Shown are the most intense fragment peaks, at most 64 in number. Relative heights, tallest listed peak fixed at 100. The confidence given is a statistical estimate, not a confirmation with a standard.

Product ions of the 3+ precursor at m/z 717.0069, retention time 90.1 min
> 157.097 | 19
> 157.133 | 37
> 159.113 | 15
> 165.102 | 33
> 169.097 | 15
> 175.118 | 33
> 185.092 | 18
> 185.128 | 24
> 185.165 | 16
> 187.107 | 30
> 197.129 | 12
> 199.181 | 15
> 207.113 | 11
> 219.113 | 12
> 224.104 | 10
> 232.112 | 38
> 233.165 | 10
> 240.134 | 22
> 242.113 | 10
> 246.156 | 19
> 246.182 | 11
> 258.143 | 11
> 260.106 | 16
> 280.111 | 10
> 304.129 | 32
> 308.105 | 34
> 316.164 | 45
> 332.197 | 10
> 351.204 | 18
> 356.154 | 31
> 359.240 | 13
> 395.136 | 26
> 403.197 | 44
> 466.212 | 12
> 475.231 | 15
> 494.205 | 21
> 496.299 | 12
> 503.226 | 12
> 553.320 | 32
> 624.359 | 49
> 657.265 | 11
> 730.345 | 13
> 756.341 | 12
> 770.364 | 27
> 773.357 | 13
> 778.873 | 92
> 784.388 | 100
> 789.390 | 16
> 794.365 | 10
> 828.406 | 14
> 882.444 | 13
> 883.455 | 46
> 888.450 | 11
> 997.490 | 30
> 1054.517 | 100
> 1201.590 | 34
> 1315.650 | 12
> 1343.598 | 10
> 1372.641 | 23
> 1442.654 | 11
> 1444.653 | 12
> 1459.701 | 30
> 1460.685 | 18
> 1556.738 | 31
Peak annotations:
175.118 → y1 +R
246.156 → y2 +A
359.240 → y3 +I
496.299 → y4 +H
553.320 → y5 +G
624.359 → y6 +A
784.388 → y7 +C[+57.0215]
883.455 → y8 +V
997.490 → y9 +N
1054.517 → y10 +G
1201.590 → y11 +F
1372.641 → y13 +GN
730.345 → y14^2 +S
1556.738 → y15 +P
778.873 → y15^2
828.406 → y16^2 +V
187.107 → b2 +VS
494.205 → b4 +FC[+57.0215]
1442.654 → y14-NH3
770.364 → y15-NH3^2
169.097 → b2-H2O
316.164 → b3-H2O
159.113 → a2
466.212 → a4
157.097 → int. PS-CO
157.133 → int. IA-CO
185.092 → int. PS
185.128 → int. IA
197.129 → int. VP
224.104 → int. PSG-H2O
232.112 → int. C[+57.0215]V-CO
242.113 → int. PSG
260.106 → int. C[+57.0215]V
280.111 → int. FC[+57.0215]-CO
308.105 → int. FC[+57.0215]
356.154 → int. PSGN
395.136 → int. SFC[+57.0215]
503.226 → int. PSGNF
Sequence: VSFC[+57.0215]VPSGNFGNVC[+57.0215]AGHIAR
Est. probability: 0.99
Molecular formula: C92H141N29O27S2
Precursor error: -0.2 ppm
Backbone bonds with an ion: 16 of 19
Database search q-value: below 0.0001
Protein match: Threonine synthase (thrC, Q1LLY2)
Position in protein: 261-280

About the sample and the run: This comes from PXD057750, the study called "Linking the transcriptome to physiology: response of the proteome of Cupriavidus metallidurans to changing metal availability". Derived from Cupriavidus metallidurans CH34. Sample details: medium: Tris-buffered mineral salt medium with sodium gluconate. Digestion protease: trypsin. Precursors were fragmented using HCD; instrument: Orbitrap Exploris 480.